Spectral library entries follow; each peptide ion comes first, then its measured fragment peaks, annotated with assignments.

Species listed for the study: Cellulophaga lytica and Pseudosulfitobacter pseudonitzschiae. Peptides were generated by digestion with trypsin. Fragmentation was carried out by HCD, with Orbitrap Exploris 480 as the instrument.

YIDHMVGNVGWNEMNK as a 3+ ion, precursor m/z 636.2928
[
• 104.0527 0.09 [imm(M)]
• 110.0713 0.10 [imm(H)]
• 120.0807 0.34
• 129.1023 0.93 [y1-H2O]
• 130.0654 0.07
• 130.0861 0.08 [y1-NH3]
• 136.0757 0.67 [imm(Y)]
• 143.1182 0.11
• 147.1126 0.14 [y1]
• 157.1333 0.12
• 159.0918 0.49 [imm(W)]
• 175.1196 0.09
• 185.1283 0.14
• 216.1159 0.08
• 226.1190 0.16
• 244.0964 0.11
• 244.1343 0.11
• 249.1598 0.20 [a2]
• 261.1561 0.32 [y2]
• 274.1878 0.07
• 366.1802 0.07 [int(IDH)]
• 384.1350 0.08 [int(DHM)]
• 392.1967 0.19 [y3]
• 487.1902 0.08
• 492.7347 0.11
• 500.2825 0.15
• 501.2411 0.10
• 503.2350 0.11
• 521.2340 0.15 [y4]
• 529.2406 0.13 [b4]
• 529.3440 0.09
• 584.2867 0.08
• 588.3083 0.09
• 615.3136 0.08
• 618.2428 0.11
• 660.2822 0.26 [b5]
• 689.3534 0.08
• 692.3231 0.14
• 697.8901 0.08
• 698.3896 0.14
• 700.3227 0.07
• 724.4713 0.07
• 730.3582 0.16
• 756.3953 0.07
• 759.3481 0.26 [b6]
• 763.3556 0.13
• 800.3910 0.19
• 805.4379 0.11
• 816.3725 0.25 [b7]
• 817.3618 0.10
• 821.3626 0.36 [y6]
• 844.4556 0.07
• 845.4593 0.12
• 878.3842 1.00 [y7]
• 902.4172 0.12 [a8]
• 929.5876 0.32
• 930.4083 0.77 [b8]
• 931.3835 0.30
• 932.4034 0.10
• 977.4631 0.07
• 1029.5154 0.13
• 1030.4713 0.10
• 1069.4841 0.10 [b10-NH3]
• 1086.5093 0.17 [b10]
]
Assignment confidence: confident

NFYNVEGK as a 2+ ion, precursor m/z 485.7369
[
• 101.0712 0.08
• 110.0712 0.80
• 120.0807 0.47 [imm(F)]
• 129.1022 1.00 [y1-H2O]
• 130.0655 0.07
• 130.0862 0.29 [y1-NH3]
• 131.0813 0.11
• 136.0756 0.76 [imm(Y)]
• 147.1128 0.40 [y1]
• 173.1288 0.12
• 175.0871 0.08
• 175.1181 0.14
• 199.1071 0.08
• 204.1341 0.24 [y2]
• 217.1003 0.11
• 234.1236 0.64 [a2]
• 247.1442 0.08
• 251.1507 0.15
• 262.1188 0.09 [b2]
• 278.1144 0.12
• 283.1444 0.21
• 310.1762 0.11
• 311.1394 0.13
• 315.1660 0.14 [y3-H2O]
• 321.1199 0.09
• 333.1761 0.18 [y3]
• 391.1299 0.07
• 398.2195 0.07
• 400.7094 0.08
• 411.2229 0.17
• 422.2097 0.10
• 430.7365 0.14
• 432.2478 0.13 [y4]
• 439.2326 0.08
• 452.7299 0.26
• 467.2229 0.09
• 468.7083 0.10
• 480.2521 0.14
• 494.2355 0.08
• 499.2615 0.09
• 514.7631 0.08
• 526.2542 0.13
• 546.2887 0.33 [y5]
• 595.3186 0.09
• 612.3459 0.19
• 634.3671 0.29
• 639.3350 0.18
• 650.3644 0.08
• 663.8455 0.12
• 664.3376 0.22
• 689.3597 0.12
• 697.4342 0.07
• 709.3521 0.64 [y6]
• 710.4280 0.13
• 725.4325 0.23
• 728.4335 0.08
• 750.3712 0.10
• 763.4085 0.19
• 767.3944 0.17
• 824.4968 0.10
• 856.4330 0.08
• 860.4619 0.57
• 866.4061 0.27
• 904.4556 0.20
]
Assignment confidence: confident

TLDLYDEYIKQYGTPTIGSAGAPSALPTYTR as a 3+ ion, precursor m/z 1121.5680
[
• 111.7297 0.04
• 129.1023 0.02
• 136.0756 0.03 [imm(Y)]
• 171.1129 0.03 [int(IG)]
• 181.0974 0.05 [int(TP-H2O)]
• 187.1441 0.09 [a2]
• 199.1078 0.04 [int(TP)]
• 215.1392 0.05 [b2]
• 256.1292 0.03 [int(GTP)]
• 294.1819 0.04
• 330.1663 0.16 [b3]
• 369.2145 0.04 [int(PTIG)]
• 408.1390 0.02 [int(YDE)]
• 415.2557 0.04 [a4]
• 439.2328 0.02 [y3]
• 443.2501 0.06 [b4]
• 503.2734 0.11 [y9++]
• 509.2728 0.03
• 527.2808 0.03 [int(PTIGSA)]
• 578.2968 0.09
• 588.3007 0.03 [b5-H2O]
• 606.3125 0.04 [b5]
• 620.3065 0.02 [y5-NH3]
• 637.3311 0.36 [y5]
• 655.3436 0.05
• 691.3699 0.03
• 721.3395 0.03 [b6]
• 750.4144 0.06 [y6]
• 821.4452 0.05 [y7]
• 830.4380 0.12 [y17++]
• 832.3762 0.04 [b7-H2O]
• 850.3842 0.05 [b7]
• 852.9108 0.02
• 854.4430 0.03
• 889.4780 0.03
• 908.4800 0.05 [y8]
• 933.4634 0.02
• 942.4647 0.03 [b16-H2O++]
• 942.9487 0.03 [b16-NH3++]
• 995.4359 0.04 [b8-H2O]
• 1005.5372 1.00 [y9]
• 1013.4461 0.08 [b8]
• 1076.5756 0.08 [y10]
• 1098.5095 0.03
• 1108.5195 0.04 [b9-H2O]
• 1113.0752 0.02
• 1119.0875 0.05 [y22++]
• 1126.5326 0.07 [b9]
• 1133.5966 0.39 [y11]
• 1135.5889 0.04
• 1204.6345 0.10 [y12]
• 1232.6360 0.02
• 1291.6649 0.10 [y13]
• 1330.6649 0.02 [y14-H2O]
• 1340.6825 0.03
• 1348.6854 0.28 [y14]
• 1379.1840 0.02 [y26++]
• 1382.6929 0.04 [b11]
• 1460.7274 0.02 [y27++]
• 1461.7517 0.04
• 1545.7499 0.04 [b12]
• 1659.8790 0.05 [y17]
• 1685.8202 0.02 [b14-H2O]
• 1703.8240 0.06 [b14]
]
Assignment confidence: confident

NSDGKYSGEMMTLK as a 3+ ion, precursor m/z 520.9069
[
• 101.0710 0.10
• 102.0552 0.22 [imm(E)]
• 104.0166 0.38
• 104.0529 0.37 [imm(M)]
• 115.0502 0.10
• 120.0807 0.20
• 129.0662 0.11
• 129.1023 1.00 [y1-H2O]
• 130.0862 0.23 [y1-NH3]
• 136.0756 0.45 [imm(Y)]
• 143.1179 0.10
• 147.1129 0.55 [y1]
• 157.0608 0.25
• 171.1126 0.08
• 174.0874 0.33 [a2]
• 175.1195 0.09
• 186.1237 0.25 [int(GK)]
• 202.0824 0.20 [b2]
• 209.1403 0.11
• 226.1191 0.16
• 230.1137 0.08
• 234.1452 0.09
• 237.1230 0.47
• 260.1434 0.14
• 260.1971 0.24 [y2]
• 265.1202 0.10
• 283.1416 0.11
• 312.1666 0.10 [y5++]
• 361.2448 0.39 [y3]
• 426.7343 0.08
• 427.2366 0.10
• 435.2475 0.44
• 464.2132 0.10 [int(DGKY)]
• 485.7694 0.36
• 492.2857 0.54 [y4]
• 499.8925 0.16
• 512.2361 0.11
• 513.2286 0.09
• 531.2918 0.11
• 594.2986 0.09 [y10++]
• 612.3059 0.14
• 622.8055 0.38 [y11++]
• 623.3234 0.78 [y5]
• 627.7914 0.10
• 631.3707 0.09
• 644.3726 0.23
• 645.3857 0.10
• 663.7872 0.19
• 680.3192 0.25 [y12++]
• 723.8326 0.36 [y13++]
• 728.8279 0.11
• 733.2773 0.10
• 752.3701 0.16 [y6]
• 772.4346 0.10
• 774.3612 0.12
• 775.3646 0.35
• 776.3629 0.43
• 781.4355 0.12
• 805.5323 0.13
• 809.3898 0.39 [y7]
• 869.4904 0.12
• 873.4835 0.16
• 896.4221 0.58 [y8]
• 1059.4860 0.71 [y9]
]
Assignment confidence: confident

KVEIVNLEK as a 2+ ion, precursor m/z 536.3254
[
• 101.1074 0.07 [a1]
• 102.0550 0.10 [imm(E)]
• 120.0807 0.04
• 129.1022 1.00 [y1-H2O]
• 130.0864 0.10 [y1-NH3]
• 136.0756 0.03
• 147.1128 0.22 [y1]
• 155.0814 0.03
• 173.0921 0.20
• 183.1492 0.38
• 200.1764 0.03 [a2]
• 201.0871 0.11
• 210.1607 0.04 [b2-H2O]
• 211.1442 0.28 [b2-NH3]
• 213.1232 0.03
• 214.1192 0.03 [int(VN)]
• 218.1503 0.12
• 228.1354 0.03 [int(NL)]
• 228.1712 0.08 [b2]
• 258.1444 0.08 [y2-H2O]
• 276.1555 0.09 [y2]
• 298.1374 0.03
• 324.2286 0.05
• 327.2030 0.05 [int(IVN)]
• 333.1787 0.02
• 339.2029 0.02 [b3-H2O]
• 340.1879 0.03 [b3-NH3]
• 342.2044 0.06 [b6++]
• 357.2204 0.05
• 389.2398 0.07 [y3]
• 411.2245 0.03
• 436.2480 0.43
• 444.2095 0.02
• 456.2437 0.07 [int(EIVN)]
• 470.2993 0.05 [b4]
• 486.2564 0.03 [y4-NH3]
• 491.2468 0.03
• 503.2825 0.14 [y4]
• 527.3178 0.03 [p-H2O++]
• 527.8118 0.25 [p-NH3++]
• 541.3501 0.03
• 548.2673 0.33
• 569.3442 0.07
• 602.3516 0.18 [y5]
• 654.3470 0.09
• 661.3521 0.52
• 666.3829 0.06 [b6-NH3]
• 668.4006 0.02
• 683.4116 0.11 [b6]
• 684.4051 0.02
• 698.3779 0.04
• 715.4352 0.19 [y6]
• 754.9360 0.03
• 755.4282 0.04
• 768.4993 0.02 [a7]
• 774.4373 0.19
• 779.4681 0.02 [b7-NH3]
• 796.4955 0.10 [b7]
• 826.4665 0.07 [y7-H2O]
• 844.4781 0.85 [y7]
• 871.4891 0.31
• 925.5371 0.08 [b8]
• 943.5466 0.53 [y8]
• 953.5342 0.04
]
Assignment confidence: confident

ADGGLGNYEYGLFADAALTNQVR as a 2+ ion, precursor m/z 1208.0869
[
• 136.0762 0.06 [imm(Y)]
• 175.1192 0.21 [y1]
• 274.1881 0.06 [y2]
• 293.1151 0.05 [int(YE)]
• 301.1151 0.12 [b4]
• 335.1364 0.05 [int(GNY)]
• 343.1625 0.06 [int(DGGL)]
• 368.1959 0.06
• 382.1739 0.06
• 386.2045 0.16 [a5]
• 396.1916 0.05 [b5-H2O]
• 402.2470 0.10 [y3]
• 414.1982 0.11 [b5]
• 453.2107 0.06 [b6-H2O]
• 471.2231 0.06 [b6]
• 516.2911 0.24 [y4]
• 532.2387 0.06
• 540.2423 0.16
• 545.2386 0.07
• 550.2264 0.08
• 562.2628 0.05
• 567.2546 0.05 [b7-H2O]
• 568.2383 0.33 [b7-NH3]
• 585.2645 0.13 [b7]
• 617.3387 0.56 [y5]
• 660.2672 0.05
• 674.2841 0.07
• 677.3013 0.05
• 703.3047 0.14
• 720.3414 0.07
• 730.4320 0.39
• 731.2862 0.16
• 731.4501 0.10
• 748.3284 0.19 [b8]
• 801.4579 0.33 [y7]
• 832.3578 0.06
• 842.3353 0.09
• 859.3528 0.10 [b9-H2O]
• 860.3422 0.18 [b9-NH3]
• 872.4974 0.61 [y8]
• 877.3687 0.19 [b9]
• 987.5242 0.55 [y9]
• 1022.4343 0.07 [b10-H2O]
• 1023.4186 0.08 [b10-NH3]
• 1040.4216 0.10
• 1041.4629 0.06
• 1058.5604 0.88 [y10]
• 1080.4537 0.06
• 1097.4647 0.07 [b11]
• 1193.5294 0.05
• 1199.5852 0.11
• 1200.1017 0.06
• 1205.6304 0.99 [y11]
• 1210.5493 0.07 [b12]
• 1318.7122 0.26 [y12]
• 1358.6783 0.06
• 1375.7369 1.00 [y13]
• 1538.7982 0.63 [y14]
• 1667.8496 0.38 [y15]
• 1669.8231 0.12
• 1830.9159 0.12 [y16]
• 1831.9215 0.16 [y16 isotope]
• 2002.0039 0.06
• 2002.9828 0.08
]
Assignment confidence: confident